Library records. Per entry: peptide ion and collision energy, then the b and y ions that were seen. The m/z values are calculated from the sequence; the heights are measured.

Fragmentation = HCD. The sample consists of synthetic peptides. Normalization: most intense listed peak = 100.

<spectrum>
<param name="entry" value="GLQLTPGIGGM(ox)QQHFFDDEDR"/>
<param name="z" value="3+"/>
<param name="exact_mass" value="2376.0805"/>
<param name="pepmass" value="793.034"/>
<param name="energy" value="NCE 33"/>
<mz_array>171.113 175.119 290.146 299.171 412.255 419.188 513.303 534.215 540.723 649.242 742.299 770.810 796.311 799.320 855.862 884.373 932.900 943.379 983.423 1080.438 1208.497 1336.555 1540.612 1597.634 1767.739</mz_array>
<intensity_array>36 49 28 83 15 36 24 40 3 20 2 7 40 26 14 21 100 51 8 48 14 11 2 8 2</intensity_array>
<label>"b2+" "y1+" "y2+" "b3+" "b4+" "y3+" "b5+" "y4+" "y8++" "y5+" "y11++" "y12++" "y6+" "y13++" "y14++" "y15++" "y16++" "y7+" "y17++" "y8+" "y9+" "y10+" "y12+" "y13+" "y15+"</label>
</spectrum>

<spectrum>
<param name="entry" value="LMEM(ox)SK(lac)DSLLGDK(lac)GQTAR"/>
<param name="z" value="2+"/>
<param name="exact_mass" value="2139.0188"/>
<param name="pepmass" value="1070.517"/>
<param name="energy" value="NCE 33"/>
<mz_array>175.119 245.132 347.204 374.174 475.262 521.210 532.284 732.400 847.427 904.448 1017.532 1130.616 1217.648 1332.675 1532.792 1619.823</mz_array>
<intensity_array>25 16 16 12 8 9 34 51 13 100 83 34 56 51 16 22</intensity_array>
<label>"y1+" "b2+" "y3+" "b3+" "y4+" "b4+" "y5+" "y6+" "y7+" "y8+" "y9+" "y10+" "y11+" "y12+" "y13+" "y14+"</label>
</spectrum>

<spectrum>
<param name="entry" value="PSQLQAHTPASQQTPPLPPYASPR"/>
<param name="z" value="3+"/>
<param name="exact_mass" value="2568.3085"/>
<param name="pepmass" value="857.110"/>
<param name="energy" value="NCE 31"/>
<mz_array>175.119 185.092 272.172 297.156 313.151 359.204 394.208 426.235 430.241 450.751 499.277 516.267 547.803 554.293 559.783 593.304 623.812 625.330 687.842 690.357 738.365 762.389 786.892 787.410 835.418 863.437 900.494 904.471 960.490 997.547 1031.527 1070.545 1072.548 1094.599 1195.647 1236.635 1246.617 1323.706 1374.676 1451.764 1475.724</mz_array>
<intensity_array>10 3 3 3 6 4 31 5 4 2 4 10 100 6 2 2 5 2 9 5 1 3 1 42 5 19 3 1 1 15 10 1 1 85 11 1 7 1 5 1 12</intensity_array>
<label>"y1+" "b2+" "y2+" "y5++" "b3+" "y3+" "y7++" "b4+" "y4+" "y8++" "y9++" "b10++" "y10++" "b5+" "b11++" "y5+" "b12++" "b6+" "b13++" "y6+" "b14++" "b7+" "b15++" "y7+" "b16++" "b8+" "y8+" "y17++" "b9+" "y9+" "b10+" "b20++" "y20++" "y10+" "y11+" "y23++" "b12+" "y12+" "b13+" "y13+" "b14+"</label>
</spectrum>

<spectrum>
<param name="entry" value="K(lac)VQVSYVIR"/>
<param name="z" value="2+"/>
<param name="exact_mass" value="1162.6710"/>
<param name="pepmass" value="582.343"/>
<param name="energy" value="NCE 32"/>
<mz_array>175.119 288.203 300.192 319.187 387.271 428.250 482.285 495.287 527.319 550.335 614.351 637.367 736.435 777.414 864.494 876.483 963.562</mz_array>
<intensity_array>21 8 29 1 8 20 3 1 4 13 1 31 35 1 100 1 23</intensity_array>
<label>"y1+" "y2+" "b2+" "y5++" "y3+" "b3+" "y8++" "b8++" "b4+" "y4+" "b5+" "y5+" "y6+" "b6+" "y7+" "b7+" "y8+"</label>
</spectrum>

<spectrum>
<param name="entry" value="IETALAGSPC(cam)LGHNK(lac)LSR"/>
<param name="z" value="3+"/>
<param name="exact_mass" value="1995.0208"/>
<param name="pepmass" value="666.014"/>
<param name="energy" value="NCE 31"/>
<mz_array>175.119 243.134 262.151 288.179 344.182 375.235 413.730 415.219 442.241 528.303 575.351 599.340 656.361 670.841 689.394 699.351 734.870 811.404 826.453 840.446 867.946 883.474 941.976 996.559 1000.477 1340.674 1397.695 1468.733</mz_array>
<intensity_array>75 100 20 3 32 10 2 15 8 6 6 5 1 8 61 19 2 6 16 4 3 40 6 20 5 1 2 1</intensity_array>
<label>"y1+" "b2+" "y2+" "y4++" "b3+" "y3+" "y6++" "b4+" "y7++" "b5+" "y4+" "b6+" "b7+" "y11++" "y5+" "y12++" "y13++" "b15++" "y6+" "b9+" "b16++" "y7+" "y17++" "y8+" "b10+" "y11+" "y12+" "y13+"</label>
</spectrum>

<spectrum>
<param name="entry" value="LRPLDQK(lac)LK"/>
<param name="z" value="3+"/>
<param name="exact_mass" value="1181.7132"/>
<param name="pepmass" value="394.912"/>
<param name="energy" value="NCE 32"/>
<mz_array>147.113 230.660 240.668 260.197 270.192 294.689 298.182 367.245 457.271 460.313 462.269 480.329 535.322 588.372 595.356 703.398 723.415 816.483 923.531</mz_array>
<intensity_array>88 3 3 38 33 42 21 13 8 36 3 25 8 100 39 12 15 2 2</intensity_array>
<label>"y1+" "y3++" "b4++" "y2+" "b2+" "y4++" "b5++" "b3+" "y7++" "y3+" "b7++" "b4+" "y8++" "y4+" "b5+" "y5+" "b6+" "y6+" "b7+"</label>
</spectrum>